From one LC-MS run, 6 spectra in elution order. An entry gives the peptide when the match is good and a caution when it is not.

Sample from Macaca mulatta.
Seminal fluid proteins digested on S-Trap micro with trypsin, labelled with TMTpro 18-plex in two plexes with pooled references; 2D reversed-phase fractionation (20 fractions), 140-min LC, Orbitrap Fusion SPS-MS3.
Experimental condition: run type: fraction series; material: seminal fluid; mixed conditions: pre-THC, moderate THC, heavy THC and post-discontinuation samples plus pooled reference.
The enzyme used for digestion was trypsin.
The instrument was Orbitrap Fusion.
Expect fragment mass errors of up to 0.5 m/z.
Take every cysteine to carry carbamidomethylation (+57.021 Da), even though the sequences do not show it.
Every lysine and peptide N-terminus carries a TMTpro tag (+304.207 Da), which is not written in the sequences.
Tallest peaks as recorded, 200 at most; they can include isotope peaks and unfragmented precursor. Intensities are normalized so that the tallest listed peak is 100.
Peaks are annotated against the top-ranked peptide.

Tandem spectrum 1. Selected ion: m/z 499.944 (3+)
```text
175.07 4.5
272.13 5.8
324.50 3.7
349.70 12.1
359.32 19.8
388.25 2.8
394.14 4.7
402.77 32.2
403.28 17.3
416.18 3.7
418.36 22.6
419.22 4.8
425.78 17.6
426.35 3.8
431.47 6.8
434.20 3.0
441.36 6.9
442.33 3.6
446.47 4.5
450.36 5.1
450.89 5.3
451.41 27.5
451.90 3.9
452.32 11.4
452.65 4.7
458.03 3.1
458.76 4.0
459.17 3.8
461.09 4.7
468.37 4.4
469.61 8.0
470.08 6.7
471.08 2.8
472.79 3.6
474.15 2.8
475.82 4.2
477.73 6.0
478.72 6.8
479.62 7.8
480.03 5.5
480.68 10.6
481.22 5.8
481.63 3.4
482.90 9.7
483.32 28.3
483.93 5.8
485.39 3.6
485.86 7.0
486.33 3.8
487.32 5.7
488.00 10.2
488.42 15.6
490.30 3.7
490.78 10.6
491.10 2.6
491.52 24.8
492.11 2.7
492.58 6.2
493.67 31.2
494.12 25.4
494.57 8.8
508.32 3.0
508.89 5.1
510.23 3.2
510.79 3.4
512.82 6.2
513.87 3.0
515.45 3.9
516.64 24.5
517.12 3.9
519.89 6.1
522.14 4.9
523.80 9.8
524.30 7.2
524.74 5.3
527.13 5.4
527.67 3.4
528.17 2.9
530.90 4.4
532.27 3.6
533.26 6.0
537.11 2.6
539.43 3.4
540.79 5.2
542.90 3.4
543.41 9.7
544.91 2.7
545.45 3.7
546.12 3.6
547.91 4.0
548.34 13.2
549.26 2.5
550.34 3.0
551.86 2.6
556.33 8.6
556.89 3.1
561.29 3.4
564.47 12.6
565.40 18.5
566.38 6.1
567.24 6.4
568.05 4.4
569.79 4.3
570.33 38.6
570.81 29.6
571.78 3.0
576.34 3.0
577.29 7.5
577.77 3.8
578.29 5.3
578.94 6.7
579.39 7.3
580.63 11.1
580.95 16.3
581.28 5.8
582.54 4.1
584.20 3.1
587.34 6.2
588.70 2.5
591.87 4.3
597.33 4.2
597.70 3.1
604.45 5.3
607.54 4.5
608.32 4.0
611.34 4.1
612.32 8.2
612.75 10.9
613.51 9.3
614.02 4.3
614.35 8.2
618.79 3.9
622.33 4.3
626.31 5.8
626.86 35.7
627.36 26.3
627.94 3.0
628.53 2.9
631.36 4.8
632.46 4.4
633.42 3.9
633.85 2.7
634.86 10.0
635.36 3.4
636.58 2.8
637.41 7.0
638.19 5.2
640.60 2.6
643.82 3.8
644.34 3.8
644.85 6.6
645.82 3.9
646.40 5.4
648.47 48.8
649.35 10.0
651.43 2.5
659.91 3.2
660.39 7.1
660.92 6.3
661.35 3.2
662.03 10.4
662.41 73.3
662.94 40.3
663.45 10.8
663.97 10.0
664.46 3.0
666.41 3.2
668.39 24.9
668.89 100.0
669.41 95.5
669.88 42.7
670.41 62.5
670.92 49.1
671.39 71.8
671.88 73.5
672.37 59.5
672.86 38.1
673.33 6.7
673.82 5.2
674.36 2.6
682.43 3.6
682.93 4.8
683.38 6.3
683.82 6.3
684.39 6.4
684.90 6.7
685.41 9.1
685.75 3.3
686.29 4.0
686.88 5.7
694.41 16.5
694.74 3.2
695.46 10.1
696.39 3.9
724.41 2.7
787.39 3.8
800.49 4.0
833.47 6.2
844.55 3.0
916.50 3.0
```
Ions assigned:
y3 359.32
y4 488.42
y5 648.47
y6 2+ 402.77
b1 418.36
b2 565.40
b3 694.41
b4 2+ 425.78
b6 2+ 570.33
b7 2+ 626.86
b8 2+ 662.41
precursor-H2O 3+ 494.12
b1 13C 419.22
b2 13C 566.38
y5 13C 649.35
Proposed sequence: IFERCELAR, probability 0.98

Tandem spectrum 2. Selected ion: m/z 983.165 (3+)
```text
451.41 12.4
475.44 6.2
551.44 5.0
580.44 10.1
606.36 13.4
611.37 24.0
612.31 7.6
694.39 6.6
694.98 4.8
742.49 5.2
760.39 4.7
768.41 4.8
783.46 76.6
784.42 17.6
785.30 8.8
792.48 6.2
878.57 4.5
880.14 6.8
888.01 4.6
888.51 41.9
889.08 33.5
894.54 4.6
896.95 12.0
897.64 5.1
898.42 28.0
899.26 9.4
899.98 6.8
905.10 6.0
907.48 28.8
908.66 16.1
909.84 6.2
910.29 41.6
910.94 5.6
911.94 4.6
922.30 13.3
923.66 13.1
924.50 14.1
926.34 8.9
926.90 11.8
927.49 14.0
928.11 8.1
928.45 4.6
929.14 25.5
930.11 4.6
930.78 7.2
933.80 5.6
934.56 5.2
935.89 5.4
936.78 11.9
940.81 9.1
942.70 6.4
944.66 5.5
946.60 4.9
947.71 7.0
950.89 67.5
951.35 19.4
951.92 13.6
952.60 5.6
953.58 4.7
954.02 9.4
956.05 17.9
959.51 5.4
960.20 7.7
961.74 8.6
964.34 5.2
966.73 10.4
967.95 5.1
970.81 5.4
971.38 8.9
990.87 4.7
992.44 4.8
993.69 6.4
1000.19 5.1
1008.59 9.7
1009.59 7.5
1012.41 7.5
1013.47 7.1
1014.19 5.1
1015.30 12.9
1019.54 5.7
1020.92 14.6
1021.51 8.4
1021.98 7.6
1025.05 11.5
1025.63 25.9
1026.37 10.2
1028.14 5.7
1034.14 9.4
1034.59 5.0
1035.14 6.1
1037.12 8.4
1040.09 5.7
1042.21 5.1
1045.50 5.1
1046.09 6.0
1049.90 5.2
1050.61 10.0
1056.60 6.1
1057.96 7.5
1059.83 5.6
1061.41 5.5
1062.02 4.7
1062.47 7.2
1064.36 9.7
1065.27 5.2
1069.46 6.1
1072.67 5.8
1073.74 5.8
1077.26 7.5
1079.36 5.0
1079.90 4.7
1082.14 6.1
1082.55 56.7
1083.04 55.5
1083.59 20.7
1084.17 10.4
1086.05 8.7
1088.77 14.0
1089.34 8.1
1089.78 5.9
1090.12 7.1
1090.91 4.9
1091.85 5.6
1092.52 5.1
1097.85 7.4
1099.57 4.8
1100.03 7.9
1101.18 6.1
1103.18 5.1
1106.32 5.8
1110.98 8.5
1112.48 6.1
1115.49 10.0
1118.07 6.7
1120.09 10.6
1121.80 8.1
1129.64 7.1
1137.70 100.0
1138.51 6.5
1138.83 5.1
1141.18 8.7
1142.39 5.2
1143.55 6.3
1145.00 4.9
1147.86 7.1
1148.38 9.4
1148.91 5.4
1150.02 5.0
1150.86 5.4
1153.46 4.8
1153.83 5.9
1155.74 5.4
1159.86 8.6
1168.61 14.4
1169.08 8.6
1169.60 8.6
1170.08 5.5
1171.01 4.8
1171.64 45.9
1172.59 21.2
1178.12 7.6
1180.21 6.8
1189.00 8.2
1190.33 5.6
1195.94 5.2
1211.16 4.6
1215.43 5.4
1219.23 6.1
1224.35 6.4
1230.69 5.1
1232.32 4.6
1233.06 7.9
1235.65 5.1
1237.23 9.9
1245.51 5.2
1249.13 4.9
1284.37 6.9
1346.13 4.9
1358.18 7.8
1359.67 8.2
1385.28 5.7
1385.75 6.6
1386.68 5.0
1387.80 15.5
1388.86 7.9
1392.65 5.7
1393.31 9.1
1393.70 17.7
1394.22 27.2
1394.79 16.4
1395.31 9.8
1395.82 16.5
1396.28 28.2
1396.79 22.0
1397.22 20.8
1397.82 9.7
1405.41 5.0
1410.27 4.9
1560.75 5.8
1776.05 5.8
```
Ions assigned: none made
Proposed sequence: unassigned

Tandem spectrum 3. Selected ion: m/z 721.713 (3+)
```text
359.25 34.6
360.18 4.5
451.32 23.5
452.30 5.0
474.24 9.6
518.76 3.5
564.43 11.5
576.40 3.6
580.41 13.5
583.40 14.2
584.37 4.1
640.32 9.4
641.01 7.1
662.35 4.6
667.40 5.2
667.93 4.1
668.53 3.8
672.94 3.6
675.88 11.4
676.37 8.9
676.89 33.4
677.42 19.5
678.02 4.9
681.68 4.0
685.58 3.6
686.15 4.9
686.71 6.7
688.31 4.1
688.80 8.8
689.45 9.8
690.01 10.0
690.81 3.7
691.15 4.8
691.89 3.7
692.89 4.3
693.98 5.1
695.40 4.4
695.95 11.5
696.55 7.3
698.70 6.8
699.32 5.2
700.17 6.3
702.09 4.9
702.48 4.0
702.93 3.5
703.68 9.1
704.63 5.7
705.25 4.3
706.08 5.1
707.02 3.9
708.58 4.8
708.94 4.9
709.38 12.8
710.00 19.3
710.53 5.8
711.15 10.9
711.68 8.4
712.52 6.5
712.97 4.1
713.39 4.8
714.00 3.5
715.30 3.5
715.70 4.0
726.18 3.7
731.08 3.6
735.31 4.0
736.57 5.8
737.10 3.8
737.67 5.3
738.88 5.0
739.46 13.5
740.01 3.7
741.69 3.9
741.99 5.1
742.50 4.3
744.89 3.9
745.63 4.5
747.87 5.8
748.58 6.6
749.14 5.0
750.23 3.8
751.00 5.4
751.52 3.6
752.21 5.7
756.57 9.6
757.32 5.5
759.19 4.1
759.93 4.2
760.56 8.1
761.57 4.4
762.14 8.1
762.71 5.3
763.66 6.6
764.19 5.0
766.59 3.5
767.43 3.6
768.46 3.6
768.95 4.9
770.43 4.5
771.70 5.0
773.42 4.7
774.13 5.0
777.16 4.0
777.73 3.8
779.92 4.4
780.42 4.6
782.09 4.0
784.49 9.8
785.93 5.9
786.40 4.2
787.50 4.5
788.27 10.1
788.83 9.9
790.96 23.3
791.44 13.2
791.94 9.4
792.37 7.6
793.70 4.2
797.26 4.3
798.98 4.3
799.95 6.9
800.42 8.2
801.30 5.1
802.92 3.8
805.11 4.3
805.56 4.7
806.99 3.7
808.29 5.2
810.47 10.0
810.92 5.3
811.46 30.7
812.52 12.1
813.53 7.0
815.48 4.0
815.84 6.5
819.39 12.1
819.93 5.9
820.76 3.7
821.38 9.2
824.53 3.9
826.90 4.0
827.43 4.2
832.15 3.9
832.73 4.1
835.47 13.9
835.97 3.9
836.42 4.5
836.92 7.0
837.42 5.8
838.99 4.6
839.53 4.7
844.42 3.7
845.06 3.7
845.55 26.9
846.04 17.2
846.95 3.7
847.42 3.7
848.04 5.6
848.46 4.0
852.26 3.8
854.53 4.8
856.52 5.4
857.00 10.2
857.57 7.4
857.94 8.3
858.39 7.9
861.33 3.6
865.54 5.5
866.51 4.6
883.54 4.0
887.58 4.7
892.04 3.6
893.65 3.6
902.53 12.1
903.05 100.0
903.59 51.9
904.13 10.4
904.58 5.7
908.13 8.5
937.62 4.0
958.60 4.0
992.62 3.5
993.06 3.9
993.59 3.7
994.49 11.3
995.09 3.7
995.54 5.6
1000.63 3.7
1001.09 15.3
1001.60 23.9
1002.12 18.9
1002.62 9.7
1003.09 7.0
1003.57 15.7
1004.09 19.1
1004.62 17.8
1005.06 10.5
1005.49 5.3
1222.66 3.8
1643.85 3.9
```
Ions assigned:
y3 359.25
y4 474.24
y7 773.42
y9 2+ 676.89
y11 2+ 790.96
b2 583.40
b4 811.46
b5 958.60
b6 2+ 695.95
b7 2+ 739.46
b8 2+ 788.27
b9 2+ 845.55
b10 2+ 903.05
y3 13C 360.18
b2 13C 584.37
b4 13C 812.52
Proposed sequence: YDLDFKSPDDPSR, probability 0.90

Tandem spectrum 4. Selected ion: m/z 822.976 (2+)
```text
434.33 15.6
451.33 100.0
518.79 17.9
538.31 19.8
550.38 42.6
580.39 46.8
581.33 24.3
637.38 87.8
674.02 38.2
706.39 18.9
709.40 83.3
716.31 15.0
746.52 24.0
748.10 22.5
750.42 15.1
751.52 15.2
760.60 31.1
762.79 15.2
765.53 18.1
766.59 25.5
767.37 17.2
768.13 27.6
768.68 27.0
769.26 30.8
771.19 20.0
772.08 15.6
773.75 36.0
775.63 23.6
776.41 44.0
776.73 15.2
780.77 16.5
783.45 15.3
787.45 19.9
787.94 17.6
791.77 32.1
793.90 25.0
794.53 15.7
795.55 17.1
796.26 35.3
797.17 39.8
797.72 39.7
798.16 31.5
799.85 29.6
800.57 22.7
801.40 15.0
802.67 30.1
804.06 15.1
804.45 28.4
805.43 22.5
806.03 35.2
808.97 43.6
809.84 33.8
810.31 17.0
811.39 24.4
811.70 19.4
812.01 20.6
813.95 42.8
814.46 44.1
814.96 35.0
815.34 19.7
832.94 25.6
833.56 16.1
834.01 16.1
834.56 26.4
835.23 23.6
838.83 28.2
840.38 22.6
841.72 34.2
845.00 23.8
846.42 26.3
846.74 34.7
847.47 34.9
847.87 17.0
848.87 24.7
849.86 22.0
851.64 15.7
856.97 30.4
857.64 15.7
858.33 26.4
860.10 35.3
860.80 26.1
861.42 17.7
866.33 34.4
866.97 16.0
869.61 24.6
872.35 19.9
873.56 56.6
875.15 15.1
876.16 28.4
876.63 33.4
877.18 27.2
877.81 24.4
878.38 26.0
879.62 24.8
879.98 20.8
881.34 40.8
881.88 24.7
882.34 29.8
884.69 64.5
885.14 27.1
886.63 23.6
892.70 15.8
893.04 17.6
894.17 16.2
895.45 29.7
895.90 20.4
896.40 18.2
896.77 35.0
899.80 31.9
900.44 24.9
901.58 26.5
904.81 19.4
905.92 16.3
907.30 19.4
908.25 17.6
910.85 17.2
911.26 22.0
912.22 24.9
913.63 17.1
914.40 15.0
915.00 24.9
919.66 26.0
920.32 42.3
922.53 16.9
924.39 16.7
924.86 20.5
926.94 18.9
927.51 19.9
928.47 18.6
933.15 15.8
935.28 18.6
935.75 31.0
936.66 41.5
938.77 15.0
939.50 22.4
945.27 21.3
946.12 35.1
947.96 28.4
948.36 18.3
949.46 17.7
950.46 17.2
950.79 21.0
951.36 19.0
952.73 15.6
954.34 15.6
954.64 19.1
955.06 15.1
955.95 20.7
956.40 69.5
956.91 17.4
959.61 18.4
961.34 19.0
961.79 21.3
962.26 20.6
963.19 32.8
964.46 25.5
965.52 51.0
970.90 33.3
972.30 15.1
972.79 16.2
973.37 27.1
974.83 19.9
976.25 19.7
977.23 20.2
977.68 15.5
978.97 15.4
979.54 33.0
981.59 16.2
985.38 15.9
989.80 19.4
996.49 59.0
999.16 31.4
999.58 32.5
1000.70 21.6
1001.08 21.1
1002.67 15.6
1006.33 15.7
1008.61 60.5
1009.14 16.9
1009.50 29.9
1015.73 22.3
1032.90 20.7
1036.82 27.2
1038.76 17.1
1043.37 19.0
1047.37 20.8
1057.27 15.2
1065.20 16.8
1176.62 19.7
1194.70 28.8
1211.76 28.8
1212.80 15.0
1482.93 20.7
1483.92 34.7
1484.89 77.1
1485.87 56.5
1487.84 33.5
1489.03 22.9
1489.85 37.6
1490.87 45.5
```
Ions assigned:
y1 451.33
y2 550.38
y3 637.38
y6 936.66
y8 1211.76
b2 581.33
b3 709.40
b6 1008.61
b4-H2O 804.45
b8-H2O 1176.62
b1 or y1-NH3 434.33
b8 or y8-NH3 1194.70
precursor-H2O 2+ 813.95
y8 13C 1212.80
Proposed sequence: EFQLGESVK, probability 0.85

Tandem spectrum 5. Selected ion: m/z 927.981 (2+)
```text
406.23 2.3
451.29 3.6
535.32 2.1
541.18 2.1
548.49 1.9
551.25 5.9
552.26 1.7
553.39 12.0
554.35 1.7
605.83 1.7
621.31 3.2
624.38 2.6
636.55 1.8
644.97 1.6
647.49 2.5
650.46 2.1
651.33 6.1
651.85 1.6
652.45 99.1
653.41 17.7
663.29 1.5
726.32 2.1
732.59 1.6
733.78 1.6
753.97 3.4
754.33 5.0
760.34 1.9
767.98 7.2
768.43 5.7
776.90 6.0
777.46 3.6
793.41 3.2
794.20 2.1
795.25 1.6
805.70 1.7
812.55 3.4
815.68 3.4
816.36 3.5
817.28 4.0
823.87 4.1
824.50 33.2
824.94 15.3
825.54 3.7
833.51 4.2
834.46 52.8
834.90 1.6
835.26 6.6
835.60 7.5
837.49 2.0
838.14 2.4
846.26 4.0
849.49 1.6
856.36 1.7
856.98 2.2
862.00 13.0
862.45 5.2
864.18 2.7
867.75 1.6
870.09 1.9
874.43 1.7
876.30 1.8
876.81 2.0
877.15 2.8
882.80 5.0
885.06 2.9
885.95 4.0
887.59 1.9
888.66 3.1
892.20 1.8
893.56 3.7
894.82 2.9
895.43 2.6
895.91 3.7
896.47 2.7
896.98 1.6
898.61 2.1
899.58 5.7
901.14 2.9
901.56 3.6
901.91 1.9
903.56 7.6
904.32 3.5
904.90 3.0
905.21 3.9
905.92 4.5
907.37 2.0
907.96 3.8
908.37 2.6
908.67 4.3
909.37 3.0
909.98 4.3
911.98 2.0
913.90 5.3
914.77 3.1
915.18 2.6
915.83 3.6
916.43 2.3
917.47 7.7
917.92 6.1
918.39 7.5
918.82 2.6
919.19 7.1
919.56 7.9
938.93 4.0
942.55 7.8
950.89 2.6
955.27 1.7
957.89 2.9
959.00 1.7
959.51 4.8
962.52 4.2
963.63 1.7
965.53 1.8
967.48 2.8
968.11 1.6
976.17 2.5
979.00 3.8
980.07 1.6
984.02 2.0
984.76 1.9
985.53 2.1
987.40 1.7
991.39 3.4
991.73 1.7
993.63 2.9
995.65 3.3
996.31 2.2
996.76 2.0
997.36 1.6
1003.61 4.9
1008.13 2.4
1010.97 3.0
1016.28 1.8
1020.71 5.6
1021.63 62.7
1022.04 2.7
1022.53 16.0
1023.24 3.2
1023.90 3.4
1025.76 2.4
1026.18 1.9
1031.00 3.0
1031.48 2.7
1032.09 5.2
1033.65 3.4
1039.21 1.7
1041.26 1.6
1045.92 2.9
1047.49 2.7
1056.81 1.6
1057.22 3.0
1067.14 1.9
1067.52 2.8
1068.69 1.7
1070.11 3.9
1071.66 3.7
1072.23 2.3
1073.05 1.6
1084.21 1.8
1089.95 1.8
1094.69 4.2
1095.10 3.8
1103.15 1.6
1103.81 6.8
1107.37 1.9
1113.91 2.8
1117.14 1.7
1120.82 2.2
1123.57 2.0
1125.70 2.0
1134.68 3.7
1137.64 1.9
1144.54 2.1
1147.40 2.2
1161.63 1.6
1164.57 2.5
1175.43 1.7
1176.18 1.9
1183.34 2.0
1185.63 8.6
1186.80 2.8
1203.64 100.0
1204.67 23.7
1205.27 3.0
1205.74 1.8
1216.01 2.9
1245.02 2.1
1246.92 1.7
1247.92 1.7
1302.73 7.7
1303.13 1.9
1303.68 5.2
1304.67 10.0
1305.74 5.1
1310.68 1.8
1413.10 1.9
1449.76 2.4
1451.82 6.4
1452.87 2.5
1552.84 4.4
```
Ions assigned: none made
Proposed sequence: unidentified

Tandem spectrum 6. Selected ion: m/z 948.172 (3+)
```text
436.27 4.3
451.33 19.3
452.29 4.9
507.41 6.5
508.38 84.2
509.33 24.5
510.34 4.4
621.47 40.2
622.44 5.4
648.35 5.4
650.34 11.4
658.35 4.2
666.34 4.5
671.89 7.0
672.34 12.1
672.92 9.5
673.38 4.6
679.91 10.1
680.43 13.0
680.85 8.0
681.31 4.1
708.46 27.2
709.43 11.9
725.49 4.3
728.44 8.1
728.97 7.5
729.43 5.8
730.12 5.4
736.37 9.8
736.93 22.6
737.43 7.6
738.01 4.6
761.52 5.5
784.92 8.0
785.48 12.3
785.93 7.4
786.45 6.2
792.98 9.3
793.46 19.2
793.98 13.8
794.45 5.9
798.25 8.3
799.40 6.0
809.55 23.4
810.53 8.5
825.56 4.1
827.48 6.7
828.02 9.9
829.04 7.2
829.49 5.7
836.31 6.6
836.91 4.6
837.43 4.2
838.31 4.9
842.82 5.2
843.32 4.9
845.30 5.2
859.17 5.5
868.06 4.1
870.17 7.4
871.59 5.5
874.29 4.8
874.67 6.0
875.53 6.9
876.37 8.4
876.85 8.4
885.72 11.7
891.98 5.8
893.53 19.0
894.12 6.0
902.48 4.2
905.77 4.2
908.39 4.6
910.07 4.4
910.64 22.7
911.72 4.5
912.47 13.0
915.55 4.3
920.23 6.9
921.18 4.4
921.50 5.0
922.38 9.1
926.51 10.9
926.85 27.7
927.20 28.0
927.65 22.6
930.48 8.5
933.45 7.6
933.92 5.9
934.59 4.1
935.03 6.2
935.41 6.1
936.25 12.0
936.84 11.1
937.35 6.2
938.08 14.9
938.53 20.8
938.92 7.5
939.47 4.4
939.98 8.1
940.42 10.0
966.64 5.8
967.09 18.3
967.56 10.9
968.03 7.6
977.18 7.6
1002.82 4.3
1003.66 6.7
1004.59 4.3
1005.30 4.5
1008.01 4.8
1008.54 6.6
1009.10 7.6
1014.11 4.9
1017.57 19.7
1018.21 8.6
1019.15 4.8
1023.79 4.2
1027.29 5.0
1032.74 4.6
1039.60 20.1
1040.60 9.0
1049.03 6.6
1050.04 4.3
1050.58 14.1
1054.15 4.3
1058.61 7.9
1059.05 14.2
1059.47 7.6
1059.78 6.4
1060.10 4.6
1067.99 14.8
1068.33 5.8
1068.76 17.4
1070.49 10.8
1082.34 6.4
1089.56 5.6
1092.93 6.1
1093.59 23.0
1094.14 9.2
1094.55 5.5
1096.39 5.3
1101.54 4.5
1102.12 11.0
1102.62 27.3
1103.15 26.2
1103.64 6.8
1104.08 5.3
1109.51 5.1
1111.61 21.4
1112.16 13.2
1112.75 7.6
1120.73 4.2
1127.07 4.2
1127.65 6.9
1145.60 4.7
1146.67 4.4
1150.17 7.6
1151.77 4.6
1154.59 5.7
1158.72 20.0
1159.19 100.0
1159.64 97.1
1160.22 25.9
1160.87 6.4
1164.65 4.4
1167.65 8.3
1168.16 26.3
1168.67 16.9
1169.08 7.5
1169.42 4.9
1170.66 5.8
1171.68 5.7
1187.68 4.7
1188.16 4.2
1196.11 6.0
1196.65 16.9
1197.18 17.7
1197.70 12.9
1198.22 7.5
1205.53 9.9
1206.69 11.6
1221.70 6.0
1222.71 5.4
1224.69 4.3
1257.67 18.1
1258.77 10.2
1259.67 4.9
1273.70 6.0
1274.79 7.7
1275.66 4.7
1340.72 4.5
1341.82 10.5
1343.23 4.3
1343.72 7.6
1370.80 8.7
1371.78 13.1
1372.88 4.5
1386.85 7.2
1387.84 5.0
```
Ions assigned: none made
Proposed sequence: no confident match